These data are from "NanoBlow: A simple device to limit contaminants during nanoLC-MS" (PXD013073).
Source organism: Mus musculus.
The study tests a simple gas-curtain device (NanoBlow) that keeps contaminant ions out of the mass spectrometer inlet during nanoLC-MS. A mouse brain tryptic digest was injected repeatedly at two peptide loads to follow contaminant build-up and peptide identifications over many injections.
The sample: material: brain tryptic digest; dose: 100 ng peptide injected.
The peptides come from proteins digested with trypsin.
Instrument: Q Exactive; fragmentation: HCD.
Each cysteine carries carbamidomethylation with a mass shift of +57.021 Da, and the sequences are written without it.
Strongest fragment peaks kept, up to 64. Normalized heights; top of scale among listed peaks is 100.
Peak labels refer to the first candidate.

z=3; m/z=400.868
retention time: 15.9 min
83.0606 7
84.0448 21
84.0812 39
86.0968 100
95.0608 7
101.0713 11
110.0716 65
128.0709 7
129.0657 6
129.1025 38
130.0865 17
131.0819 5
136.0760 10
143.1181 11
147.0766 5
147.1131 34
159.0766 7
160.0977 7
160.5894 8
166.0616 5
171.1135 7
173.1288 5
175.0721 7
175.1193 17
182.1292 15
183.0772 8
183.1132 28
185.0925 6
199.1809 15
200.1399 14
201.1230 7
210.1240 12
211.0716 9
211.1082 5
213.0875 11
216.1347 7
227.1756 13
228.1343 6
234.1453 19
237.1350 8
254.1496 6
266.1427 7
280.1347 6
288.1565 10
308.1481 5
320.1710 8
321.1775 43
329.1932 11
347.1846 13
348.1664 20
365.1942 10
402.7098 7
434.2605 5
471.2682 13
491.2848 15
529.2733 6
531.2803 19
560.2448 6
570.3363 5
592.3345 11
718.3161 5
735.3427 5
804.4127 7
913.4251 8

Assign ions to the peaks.
147.11,y1 +K
234.15,y2 +S
321.18,y3 +S
434.26,y4 +I
491.28,y5 +G
592.33,y6 +T
804.41,y8 +PD
402.71,y8^2
129.10,y1-18
130.09,y1-17
216.13,y2-18
288.16,y6-17^2
101.07,a1
131.08,int(TG-28)
143.12,int(GI-28)
147.08,int(SS-28)
159.08,int(TG)
171.11,int(GI)
173.13,int(IS-28)
175.07,int(SS)
183.11,int(IS-18)
185.09,int(PD-28)
201.12,int(IS)
213.09,int(PD)
84.04,Imm-Q-17
84.08,Imm-K-17
86.10,Imm-L/I
110.07,Imm-H

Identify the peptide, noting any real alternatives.
QMHPDTGISSK - good, 90%

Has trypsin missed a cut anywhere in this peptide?
Count: 0.